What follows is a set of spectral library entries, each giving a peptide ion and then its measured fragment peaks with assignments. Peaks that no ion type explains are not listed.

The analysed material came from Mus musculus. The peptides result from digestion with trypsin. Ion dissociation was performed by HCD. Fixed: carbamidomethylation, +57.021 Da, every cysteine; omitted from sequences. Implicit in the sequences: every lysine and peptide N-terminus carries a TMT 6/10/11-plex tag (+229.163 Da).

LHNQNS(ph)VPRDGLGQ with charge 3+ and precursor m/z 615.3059
742.385;100% y_7
480.314;85% b_2
230.171;58% whole tag
343.255;53% b_1
147.077;50% y_1
297.683;47% b_3^2
110.072;42% imm. H
361.712;42% b_4^2
101.072;41% imm. Q
240.661;35% b_2^2
594.358;32% b_3
187.072;30% y_2-NH3
452.319;29% a_2
315.260;28% a_1
1024.518;28% y_10-H3PO4
453.245;15% b_6-H3PO4^2
910.477;14% y_9-H3PO4
725.360;14% y_7-NH3
800.435;12% b_13-H3PO4^2
841.460;10% y_8
410.221;9% b_5-NH3^2
596.316;9% internal PRDGLG
353.199;8% b_4-NH3^2
Match confidence: very strong

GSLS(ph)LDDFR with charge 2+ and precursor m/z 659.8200
322.188;100% y_2
610.829;46% p-H3PO4^2
175.120;36% y_1
899.471;35% b_7-H3PO4
230.171;25% whole tag
120.081;24% imm. F
784.444;17% b_6-H3PO4
437.217;16% y_3
305.161;12% y_2-NH3
374.225;8% b_2
487.309;4% b_3
158.093;4% y_1-NH3
346.229;3% a_2
556.333;3% b_4-H3PO4
669.418;3% b_5-H3PO4
459.314;3% a_3
287.193;2% b_1
112.088;2% imm. R-NH3
Match confidence: very strong

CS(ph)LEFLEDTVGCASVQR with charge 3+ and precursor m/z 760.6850
777.369;100% y_7
120.081;88% imm. F
946.402;46% b_5
799.327;45% b_4
230.171;42% whole tag
175.120;41% y_1
701.350;32% b_4-H3PO4
459.223;30% b_2-H3PO4
572.307;27% b_3-H3PO4
102.056;26% imm. E
876.439;22% y_8
849.421;13% b_5-H3PO4 iso1
217.083;13% internal DT
390.202;13% b_1
848.416;12% b_5-H3PO4
243.134;12% internal LE
286.152;12% y_2-NH3
489.280;11% y_4
918.399;11% a_5
720.346;11% y_6
560.318;10% y_5
1092.521;9% y_10
233.165;9% internal FL-CO
670.281;9% b_3
557.202;7% b_2
261.159;7% internal FL
218.060;7% internal GC
Match confidence: very strong

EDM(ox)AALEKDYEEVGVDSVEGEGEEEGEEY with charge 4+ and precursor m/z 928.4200
136.076;100% imm. Y
102.056;99% imm. E
949.961;98% b_12^2
182.082;92% y_1
293.114;79% y_2-H2O
298.104;64% internal EGE-H2O
739.386;63% b_9^2
316.115;53% internal EGE
885.440;51% b_11^2
474.242;50% b_2
1028.006;43% b_14^2
230.171;42% whole tag
692.313;30% b_4
681.874;30% b_8^2
999.495;27% b_13^2
763.351;23% b_5
621.278;18% b_3
1077.537;17% b_15^2
1135.062;17% b_16^2
445.157;17% internal EGEE
699.354;15% b_5-CH4SO
820.917;15% b_10^2
446.246;14% a_2
359.213;13% b_1
1169.563;13% b_17-H2O^2
244.094;12% internal GEG
876.435;12% b_6
Match confidence: very strong